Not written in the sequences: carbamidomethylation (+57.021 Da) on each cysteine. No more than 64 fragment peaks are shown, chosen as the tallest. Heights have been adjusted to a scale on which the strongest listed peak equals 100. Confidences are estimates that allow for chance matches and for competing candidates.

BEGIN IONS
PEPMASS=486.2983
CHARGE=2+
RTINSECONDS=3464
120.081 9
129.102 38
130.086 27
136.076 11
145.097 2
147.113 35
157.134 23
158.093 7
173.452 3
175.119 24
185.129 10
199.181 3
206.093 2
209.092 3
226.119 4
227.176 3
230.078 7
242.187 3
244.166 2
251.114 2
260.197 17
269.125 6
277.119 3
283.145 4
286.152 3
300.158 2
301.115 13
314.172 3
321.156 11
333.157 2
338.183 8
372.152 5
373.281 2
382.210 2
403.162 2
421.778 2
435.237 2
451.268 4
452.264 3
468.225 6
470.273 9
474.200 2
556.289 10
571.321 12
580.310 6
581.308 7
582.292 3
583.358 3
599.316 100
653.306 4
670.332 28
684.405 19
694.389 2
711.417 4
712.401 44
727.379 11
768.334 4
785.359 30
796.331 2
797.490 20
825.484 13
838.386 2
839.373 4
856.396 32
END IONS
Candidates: {"ERIAEILK": "high, 99%"}
PTMs: none; Formula: C43H78N12O13; Error: +0.9 ppm; Matched intensity: 55%; Bond coverage: 6 of 7; From protein: Small ribosomal subunit protein uS8 (rpsH, Q8RIH0)
What each peak is: 599.316 b5+ | 712.401 b6+ | 129.102 y1-H2O+ | 147.113 y1+ | 130.086 y1-NH3+ | 797.490 a7+ | 684.405 a6+ | 260.197 y2+ | 825.484 b7+ | 571.321 a5+ | 470.273 b4+ | 581.308 b5-H2O+ | 269.125 b2-NH3+ | 286.152 b2+ | 227.176 IL internal | 242.187 y2-H2O+ | 452.264 b4-H2O+ | 199.181 IL-CO internal | 582.292 b5-NH3+ | 314.172 IAE internal | 421.778 y7++ | 373.281 y3+ | 382.210 b3-NH3+ | 300.158 b5++ | 694.389 b6-H2O+
Probable second peptide in the scan: IADNAFYR, 2+, precursor 485.24. Ions: 175.119 y1+ | 185.129 b2+ | 338.183 y2+ | 556.289 y4+ | 670.332 y5+ | 785.359 y6+ | 856.396 y7+

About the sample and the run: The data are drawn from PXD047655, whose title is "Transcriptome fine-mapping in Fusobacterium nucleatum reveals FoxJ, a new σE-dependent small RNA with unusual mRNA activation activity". The biological source of the sample is Fusobacterium nucleatum subsp. nucleatum ATCC 23726. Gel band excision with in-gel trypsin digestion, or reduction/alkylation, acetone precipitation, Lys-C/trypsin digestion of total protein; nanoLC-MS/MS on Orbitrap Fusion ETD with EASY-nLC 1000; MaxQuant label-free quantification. Experimental condition: strain: ATCC 23726; material: cells; genome: NZ_CP028109.1. Digest: trypsin. Instrument: Orbitrap Fusion, HCD.